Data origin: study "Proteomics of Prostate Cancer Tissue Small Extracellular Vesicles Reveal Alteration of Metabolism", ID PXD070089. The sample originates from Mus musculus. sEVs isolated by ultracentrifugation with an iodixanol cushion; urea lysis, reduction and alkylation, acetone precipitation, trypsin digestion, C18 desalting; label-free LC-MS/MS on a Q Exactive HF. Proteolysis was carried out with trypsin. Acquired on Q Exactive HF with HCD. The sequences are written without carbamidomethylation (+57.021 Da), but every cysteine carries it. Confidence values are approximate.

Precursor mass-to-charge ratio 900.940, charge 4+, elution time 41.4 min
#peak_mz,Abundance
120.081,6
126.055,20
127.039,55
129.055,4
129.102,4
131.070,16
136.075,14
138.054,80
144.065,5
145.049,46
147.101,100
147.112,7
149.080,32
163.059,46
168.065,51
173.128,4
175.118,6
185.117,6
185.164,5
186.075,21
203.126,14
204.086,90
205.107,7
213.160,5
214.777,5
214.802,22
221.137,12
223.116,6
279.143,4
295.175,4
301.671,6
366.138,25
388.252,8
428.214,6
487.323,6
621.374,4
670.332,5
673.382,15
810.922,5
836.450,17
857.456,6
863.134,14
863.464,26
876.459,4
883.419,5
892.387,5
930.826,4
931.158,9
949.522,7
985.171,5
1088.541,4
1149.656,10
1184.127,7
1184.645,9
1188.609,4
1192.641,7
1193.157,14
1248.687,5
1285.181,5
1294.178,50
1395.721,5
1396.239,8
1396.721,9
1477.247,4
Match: LVTVHAYN[Glycan:HexNAc2Hex5]HTVSLIYGEVGLAK (fairly confident)
Elemental formula: C156H250N30O66
Theoretical neutral mass: 3599.7128 Da
Matched intensity: 48%
Cleavages seen: 9 of 21
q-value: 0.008
Species: Mus musculus
What each peak is: 129.102 (y1-H2O); 136.075 (immonium Y); 138.054 (HexNAc fragment); 144.065 (HexNAc fragment); 147.112 (y1); 168.065 (HexNAc-2H2O); 185.164 (a2); 186.075 (HexNAc-H2O); 204.086 (HexNAc); 213.160 (b2); 366.138 (HexHexNAc); 388.252 (y4); 487.323 (y5); 621.374 (b6); 673.382 (y7); 836.450 (y8); 863.134 (Y1^3+); 863.464 (Y1^3+ iso1); 876.459 (b16-NH3^2+); 930.826 (Y2^3+); 931.158 (Y2^3+ iso1); 949.522 (y9); 1149.656 (y11); 1192.641 (Y0^2+); 1294.178 (Y1^2+); 1395.721 (Y2^2+)